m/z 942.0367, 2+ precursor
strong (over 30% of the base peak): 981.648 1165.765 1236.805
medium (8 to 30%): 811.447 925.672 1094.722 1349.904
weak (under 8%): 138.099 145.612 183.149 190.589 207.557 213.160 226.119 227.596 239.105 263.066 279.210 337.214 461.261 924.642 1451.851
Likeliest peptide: TADDMLAALPVLIALLSR
Certainty: 90%
Other candidates: none
PTMs: none | Monoisotopic mass: 1882.0598 Da | Precursor error: -0.5 ppm | Intensity explained: 70% | Bond coverage: 5 of 17 | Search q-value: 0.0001 | From protein: Putative anaerobic ribonucleoside-triphosphate reductase (NVIE_020280, A0A060HM85) | Position in protein: 301-318 | Organism: Nitrososphaera viennensis
Peak labels:
ion	m/z
int. VL	213.160
y9+	981.648
y10+	1094.722
y11+	1165.765
y12+	1236.805
y13+	1349.904

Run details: Organism of origin: Nitrososphaera viennensis EN76. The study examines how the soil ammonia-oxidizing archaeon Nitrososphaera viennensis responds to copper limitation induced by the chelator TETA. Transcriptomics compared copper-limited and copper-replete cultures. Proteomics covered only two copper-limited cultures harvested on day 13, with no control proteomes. Protease: trypsin. Mass spectrometer used: Q Exactive Plus. The software merged each recognised isotope cluster into one peak at charge 1.